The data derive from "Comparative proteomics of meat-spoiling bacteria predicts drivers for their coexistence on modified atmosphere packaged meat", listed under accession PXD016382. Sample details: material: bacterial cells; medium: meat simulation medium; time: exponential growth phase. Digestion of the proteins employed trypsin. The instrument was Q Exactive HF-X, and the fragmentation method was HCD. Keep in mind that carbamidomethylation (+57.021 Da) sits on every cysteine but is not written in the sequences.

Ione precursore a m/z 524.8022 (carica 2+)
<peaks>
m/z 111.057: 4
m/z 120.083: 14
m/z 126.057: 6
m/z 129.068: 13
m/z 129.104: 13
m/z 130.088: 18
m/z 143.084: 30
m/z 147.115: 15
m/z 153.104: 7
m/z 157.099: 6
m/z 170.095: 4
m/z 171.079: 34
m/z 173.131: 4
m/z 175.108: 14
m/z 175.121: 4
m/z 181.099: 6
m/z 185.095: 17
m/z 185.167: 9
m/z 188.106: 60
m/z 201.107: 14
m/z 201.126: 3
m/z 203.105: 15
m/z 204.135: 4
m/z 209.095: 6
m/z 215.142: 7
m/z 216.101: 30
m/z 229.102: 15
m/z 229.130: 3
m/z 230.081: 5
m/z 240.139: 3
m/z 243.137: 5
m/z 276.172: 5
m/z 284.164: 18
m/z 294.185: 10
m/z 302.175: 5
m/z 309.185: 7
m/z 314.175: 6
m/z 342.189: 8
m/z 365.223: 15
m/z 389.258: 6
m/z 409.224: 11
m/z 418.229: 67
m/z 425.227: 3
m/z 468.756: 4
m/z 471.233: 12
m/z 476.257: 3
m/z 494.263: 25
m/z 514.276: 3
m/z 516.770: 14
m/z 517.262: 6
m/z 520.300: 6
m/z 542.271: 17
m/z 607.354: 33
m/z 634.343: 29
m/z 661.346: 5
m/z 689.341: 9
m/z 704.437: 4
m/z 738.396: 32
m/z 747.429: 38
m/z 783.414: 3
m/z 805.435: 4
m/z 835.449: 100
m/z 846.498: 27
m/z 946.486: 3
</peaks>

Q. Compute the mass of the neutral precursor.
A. 1047.590 Da, the result of (m/z minus 1.00728) times 2.

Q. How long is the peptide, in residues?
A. 9 residues in total.

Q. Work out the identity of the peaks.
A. 175.108 = a2; 175.121 = y1; 185.095 = b2-H2O; 203.105 = b2; 276.172 = y2; 284.164 = b3-H2O; 302.175 = b3; 389.258 = y3; 520.300 = y4; 634.343 = y5; 747.429 = y6; 846.498 = y7

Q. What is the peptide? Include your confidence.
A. TTVINMITR
Probability: 99%
Probably mixed in: NTPMLEAFK (2+, m/z 525.78): 147.115 = y1; 216.101 = b2; 294.185 = y2; 365.223 = y3; 607.354 = y5; 738.396 = y6; 835.449 = y7